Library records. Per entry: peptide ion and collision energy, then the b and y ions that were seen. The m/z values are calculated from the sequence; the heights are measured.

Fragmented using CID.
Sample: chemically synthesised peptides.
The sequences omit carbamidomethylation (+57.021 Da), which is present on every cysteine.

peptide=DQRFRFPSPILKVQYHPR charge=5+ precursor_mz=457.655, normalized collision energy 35
137.082 / 0.5 y(3)(3+)
175.119 / 8.4 y(1)
191.436 / 0.2 y(4)(3+)
205.119 / 1.4 y(3)(2+)
234.122 / 0.1 y(5)(3+)
235.126 / 1.3 b(5)(3+)
244.093 / 0.9 b(2)
267.145 / 0.8 y(6)(3+)
272.172 / 46.5 y(2)
274.135 / 1.9 b(4)(2+)
284.149 / 1.3 b(6)(3+)
286.651 / 2.5 y(4)(2+)
345.510 / 2.2 b(8)(3+)
347.538 / 12.4 y(8)(3+)
350.680 / 2.5 y(5)(2+)
352.185 / 5.4 b(5)(2+)
377.861 / 2.9 b(9)(3+)
385.233 / 1.8 y(9)(3+)
400.194 / 17.9 b(3)
400.214 / 17.9 y(6)(2+)
409.231 / 11.8 y(3)
415.556 / 2.6 b(10)(3+)
417.584 / 30.8 y(10)(3+)
425.720 / 17.0 b(6)(2+)
446.594 / 17.2 y(11)(3+)
464.262 / 25.7 y(7)(2+)
474.246 / 1.6 b(7)(2+)
478.945 / 3.8 y(12)(3+)
495.949 / 6.6 b(12)(3+)
517.762 / 95.7 b(8)(2+)
520.804 / 100.0 y(8)(2+)
527.968 / 7.8 y(13)(3+)
528.972 / 4.1 b(13)(3+)
566.288 / 6.7 b(9)(2+)
571.658 / 3.9 b(14)(3+)
572.294 / 20.9 y(4)
577.346 / 11.9 y(9)(2+)
622.830 / 65.1 b(10)(2+)
625.872 / 14.6 y(10)(2+)
626.012 / 14.6 b(15)(3+)
629.025 / 1.2 y(15)(3+)
669.388 / 2.1 y(11)(2+)
671.699 / 2.4 b(16)(3+)
679.372 / 27.6 b(11)(2+)
700.353 / 17.1 y(5)
703.363 / 0.4 b(5)
717.914 / 1.0 y(12)(2+)
723.745 / 0.4 y(17)(3+)
743.420 / 3.4 b(12)(2+)
791.449 / 0.1 y(13)(2+)
792.954 / 0.6 b(13)(2+)
799.421 / 18.6 y(6)
850.432 / 0.1 b(6)
856.983 / 0.2 b(14)(2+)
927.516 / 0.7 y(7)
938.515 / 0.1 b(15)(2+)
1040.600 / 0.2 y(8)
1131.569 / 0.1 b(9)

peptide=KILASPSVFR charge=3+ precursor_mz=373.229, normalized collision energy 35
161.597 / 0.1 y(2)(2+)
175.119 / 3.6 y(1)
178.139 / 0.1 b(3)(2+)
211.132 / 5.5 y(3)(2+)
242.186 / 4.5 b(2)
254.648 / 0.9 y(4)(2+)
257.173 / 13.5 b(5)(2+)
303.174 / 100.0 y(5)(2+)
305.700 / 3.2 b(6)(2+)
322.187 / 35.5 y(2)
346.690 / 5.1 y(6)(2+)
349.216 / 19.4 b(7)(2+)
382.208 / 2.2 y(7)(2+)
398.750 / 11.2 b(8)(2+)
421.256 / 25.4 y(3)
426.307 / 38.5 b(4)
438.751 / 2.7 y(8)(2+)
472.284 / 2.6 b(9)(2+)
495.293 / 19.7 y(9)(2+)
508.288 / 23.4 y(4)
513.340 / 82.4 b(5)
605.341 / 7.7 y(5)
610.392 / 1.9 b(6)
692.373 / 0.2 y(6)
697.424 / 3.4 b(7)
763.410 / 0.2 y(7)
796.493 / 0.3 b(8)

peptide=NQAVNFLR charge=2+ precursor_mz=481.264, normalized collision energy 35
175.119 / 3.9 y(1)
243.109 / 39.1 b(2)
288.203 / 5.3 y(2)
314.146 / 23.9 b(3)
324.695 / 0.2 y(5)(2+)
360.214 / 0.2 y(6)(2+)
413.214 / 12.5 b(4)
424.243 / 4.7 y(7)(2+)
435.271 / 6.2 y(3)
527.257 / 1.9 b(5)
549.314 / 33.3 y(4)
648.383 / 41.9 y(5)
674.326 / 1.9 b(6)
719.420 / 100.0 y(6)
787.410 / 2.5 b(7)
847.478 / 0.4 y(7)

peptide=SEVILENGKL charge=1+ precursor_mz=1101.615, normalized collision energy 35
316.150 / 13.8 b(3)
429.234 / 37.6 b(4)
431.261 / 60.4 y(4)
542.318 / 100.0 b(5)
560.304 / 31.8 y(5)
671.361 / 33.2 b(6)
673.388 / 98.7 y(6)
785.404 / 15.1 b(7)
786.472 / 48.0 y(7)
842.425 / 44.0 b(8)
885.540 / 59.1 y(8)
970.520 / 38.7 b(9)

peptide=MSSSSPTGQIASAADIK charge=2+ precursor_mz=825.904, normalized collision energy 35
260.197 / 4.2 y(2)
306.112 / 0.5 b(3)
375.224 / 6.7 y(3)
393.144 / 1.1 b(4)
446.261 / 5.6 y(4)
480.176 / 6.1 b(5)
487.269 / 0.1 y(10)(2+)
517.298 / 6.3 y(5)
586.320 / 13.1 y(12)(2+)
604.330 / 18.6 y(6)
629.836 / 9.7 y(13)(2+)
673.352 / 2.4 y(14)(2+)
675.367 / 23.0 y(7)
678.276 / 1.0 b(7)
716.868 / 12.3 y(15)(2+)
735.298 / 1.1 b(8)
760.384 / 3.9 y(16)(2+)
788.451 / 15.2 y(8)
863.356 / 3.5 b(9)
916.510 / 5.3 y(9)
973.531 / 13.9 y(10)
976.440 / 6.6 b(10)
1047.478 / 7.1 b(11)
1074.579 / 4.6 y(11)
1134.510 / 2.2 b(12)
1171.632 / 100.0 y(12)
1205.547 / 3.2 b(13)
1258.664 / 15.2 y(13)
1276.584 / 4.9 b(14)
1345.696 / 4.7 y(14)
1391.611 / 12.2 b(15)
1432.728 / 1.0 y(15)
1504.695 / 6.0 b(16)
1519.760 / 0.8 y(16)

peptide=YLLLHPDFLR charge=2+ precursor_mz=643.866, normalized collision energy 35
277.155 / 32.1 b(2)
288.203 / 1.3 y(2)
320.694 / 0.2 b(5)(2+)
324.179 / 0.8 y(5)(2+)
369.221 / 1.4 b(6)(2+)
390.239 / 37.5 b(3)
392.709 / 19.8 y(6)(2+)
426.734 / 0.1 b(7)(2+)
435.271 / 49.9 y(3)
449.251 / 8.1 y(7)(2+)
500.269 / 0.9 b(8)(2+)
503.323 / 7.8 b(4)
505.793 / 44.7 y(8)(2+)
550.298 / 4.7 y(4)
562.335 / 9.2 y(9)(2+)
640.382 / 0.5 b(5)
647.351 / 12.5 y(5)
737.434 / 1.0 b(6)
784.410 / 100.0 y(6)
852.461 / 11.2 b(7)
897.494 / 31.2 y(7)
999.530 / 1.0 b(8)
1010.578 / 16.2 y(8)
1112.614 / 2.7 b(9)
1123.662 / 0.2 y(9)

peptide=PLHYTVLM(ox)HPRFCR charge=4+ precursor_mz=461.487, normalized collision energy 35
168.078 / 0.1 y(2)(2+)
175.119 / 4.9 y(1)
211.144 / 5.0 b(2)
213.445 / 1.3 y(4)(3+)
256.137 / 2.5 b(4)(2+)
291.482 / 1.3 y(6)(3+)
306.661 / 18.8 b(5)(2+)
335.150 / 2.2 y(2)
340.494 / 4.9 y(7)(3+)
348.203 / 20.0 b(3)
356.195 / 7.6 b(6)(2+)
368.190 / 18.9 y(5)(2+)
370.192 / 4.9 b(9)(3+)
378.188 / 14.3 y(8)(3+)
402.543 / 2.6 b(10)(3+)
411.211 / 8.4 y(9)(3+)
412.737 / 6.0 b(7)(2+)
436.719 / 21.7 y(6)(2+)
454.576 / 4.8 b(11)(3+)
482.218 / 2.0 y(3)
486.255 / 2.4 b(8)(2+)
499.248 / 13.8 y(11)(3+)
503.599 / 1.5 b(12)(3+)
510.237 / 43.0 y(7)(2+)
511.266 / 12.8 b(4)
544.934 / 45.7 y(12)(3+)
554.784 / 6.1 b(9)(2+)
556.943 / 5.7 b(13)(3+)
566.779 / 100.0 y(8)(2+)
582.629 / 17.9 y(13)(3+)
603.310 / 4.2 b(10)(2+)
612.314 / 11.8 b(5)
616.313 / 61.4 y(9)(2+)
638.319 / 1.5 y(4)
666.837 / 26.7 y(10)(2+)
681.361 / 0.5 b(11)(2+)
711.382 / 7.7 b(6)
735.372 / 2.3 y(5)
748.368 / 10.2 y(11)(2+)
824.466 / 2.1 b(7)
873.440 / 0.1 y(13)(2+)
971.502 / 0.8 b(8)

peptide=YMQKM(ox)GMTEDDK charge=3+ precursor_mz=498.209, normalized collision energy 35
147.113 / 2.3 y(1)
189.087 / 0.2 y(3)(2+)
262.140 / 36.9 y(2)
276.136 / 0.4 b(4)(2+)
295.111 / 24.7 b(2)
304.132 / 5.8 y(5)(2+)
349.654 / 1.7 b(5)(2+)
369.652 / 2.0 y(6)(2+)
377.167 / 4.8 y(3)
378.164 / 3.7 b(6)(2+)
398.163 / 1.8 y(7)(2+)
423.170 / 6.7 b(3)
443.685 / 19.0 b(7)(2+)
471.681 / 5.4 y(8)(2+)
506.209 / 6.2 y(4)
535.728 / 29.4 y(9)(2+)
551.265 / 3.2 b(4)
599.758 / 100.0 y(10)(2+)
607.257 / 68.9 y(5)
616.243 / 35.0 b(10)(2+)
665.278 / 30.6 y(11)(2+)
673.757 / 5.5 b(11)(2+)
698.300 / 1.2 b(5)
738.297 / 3.8 y(6)
755.321 / 3.5 b(6)
795.319 / 4.8 y(7)
886.362 / 5.0 b(7)
942.354 / 2.0 y(8)
987.410 / 0.5 b(8)
1070.449 / 0.7 y(9)
1116.452 / 0.1 b(9)
1198.508 / 0.1 y(10)

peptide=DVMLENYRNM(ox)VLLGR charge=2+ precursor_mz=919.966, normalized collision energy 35
345.224 / 6.9 y(3)
346.143 / 5.1 b(3)
458.309 / 10.2 y(4)
459.227 / 6.2 b(4)
511.242 / 4.3 b(8)(2+)
557.377 / 12.2 y(5)
569.313 / 3.4 y(9)(2+)
626.335 / 25.9 y(10)(2+)
641.781 / 11.9 b(10)(2+)
690.856 / 3.3 y(11)(2+)
691.316 / 20.8 b(11)(2+)
702.313 / 7.6 b(6)
704.412 / 0.8 y(6)
747.858 / 13.1 b(12)(2+)
804.400 / 8.8 b(13)(2+)
818.455 / 13.3 y(7)
862.453 / 100.0 y(14)(2+)
865.376 / 19.8 b(7)
1021.477 / 10.4 b(8)
1135.520 / 6.7 b(9)
1137.620 / 6.5 y(9)
1251.663 / 0.9 y(10)
1282.555 / 2.1 b(10)
1380.705 / 1.6 y(11)
1381.624 / 4.2 b(11)
1494.708 / 5.4 b(12)
1607.792 / 3.2 b(13)
1664.813 / 11.6 b(14)